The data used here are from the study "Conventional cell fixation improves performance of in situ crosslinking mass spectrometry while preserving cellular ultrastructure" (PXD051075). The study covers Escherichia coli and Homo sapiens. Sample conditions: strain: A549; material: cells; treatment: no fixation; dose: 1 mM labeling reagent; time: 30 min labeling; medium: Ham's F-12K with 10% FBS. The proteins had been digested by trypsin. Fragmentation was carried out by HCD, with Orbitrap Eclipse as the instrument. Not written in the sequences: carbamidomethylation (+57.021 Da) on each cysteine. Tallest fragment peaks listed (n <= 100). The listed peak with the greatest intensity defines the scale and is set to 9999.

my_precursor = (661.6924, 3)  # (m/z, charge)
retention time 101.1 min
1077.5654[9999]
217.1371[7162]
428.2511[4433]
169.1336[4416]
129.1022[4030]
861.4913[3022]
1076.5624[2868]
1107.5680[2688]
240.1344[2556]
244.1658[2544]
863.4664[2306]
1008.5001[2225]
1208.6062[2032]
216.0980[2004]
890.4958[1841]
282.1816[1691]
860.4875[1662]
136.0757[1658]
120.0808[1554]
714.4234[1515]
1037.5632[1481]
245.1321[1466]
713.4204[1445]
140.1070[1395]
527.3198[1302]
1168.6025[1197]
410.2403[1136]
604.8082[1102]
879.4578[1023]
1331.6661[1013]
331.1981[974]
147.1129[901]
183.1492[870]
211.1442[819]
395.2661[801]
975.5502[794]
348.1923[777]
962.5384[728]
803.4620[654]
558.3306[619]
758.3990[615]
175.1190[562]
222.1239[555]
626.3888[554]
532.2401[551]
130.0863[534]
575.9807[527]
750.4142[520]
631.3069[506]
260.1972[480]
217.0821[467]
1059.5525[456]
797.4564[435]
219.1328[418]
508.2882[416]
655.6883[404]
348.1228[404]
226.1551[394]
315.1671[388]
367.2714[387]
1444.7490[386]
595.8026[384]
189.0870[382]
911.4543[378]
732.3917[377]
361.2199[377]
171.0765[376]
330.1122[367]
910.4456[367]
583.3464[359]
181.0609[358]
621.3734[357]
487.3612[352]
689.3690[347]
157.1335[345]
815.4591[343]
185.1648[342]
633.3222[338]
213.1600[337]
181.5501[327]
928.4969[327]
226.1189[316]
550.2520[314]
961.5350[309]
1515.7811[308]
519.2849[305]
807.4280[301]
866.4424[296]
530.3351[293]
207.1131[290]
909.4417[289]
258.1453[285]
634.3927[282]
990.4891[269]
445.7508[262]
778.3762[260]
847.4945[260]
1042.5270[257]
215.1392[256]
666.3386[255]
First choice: EKPLALYMFSSNDKVIK
Confidence in the match: 0.99
Alternatives: none
Formula: C91H147N21O26S
Precursor mass error: +0.3 ppm
Share of listed intensity explained: 28%
Backbone bonds with an ion: 11 of 16
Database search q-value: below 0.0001
Source protein: Aldehyde dehydrogenase, dimeric NADP-preferring (ALDH3A1, P30838)
Residues: 359-375
Species: Homo sapiens
Peak identities: Imm-F (120.0808) | y1-H2O (129.1022) | y1-NH3 (130.0863) | Imm-Y (136.0757) | y1 (147.1129) | b2-H2O (240.1344) | b2 (258.1453) | y2 (260.1972) | PLA internal (282.1816) | ALY internal (348.1923) | PLAL internal (395.2661) | y8²⁺ (445.7508) | y4 (487.3612) | y9²⁺ (519.2849) | PLALY internal (558.3306) | y15³⁺ (575.9807) | b6-H2O (634.3927) | precursor-H2O³⁺ (655.6883) | y11²⁺ (666.3386) | PLALYM internal (689.3690) | y13²⁺ (758.3990) | b7-H2O (797.4564) | y7 (803.4620) | b7 (815.4591) | y15²⁺ (863.4664) | y8 (890.4958) | b8-H2O (928.4969) | y9 (1037.5632) | y10 (1168.6025) | y11 (1331.6661) | y12 (1444.7490) | y13 (1515.7811)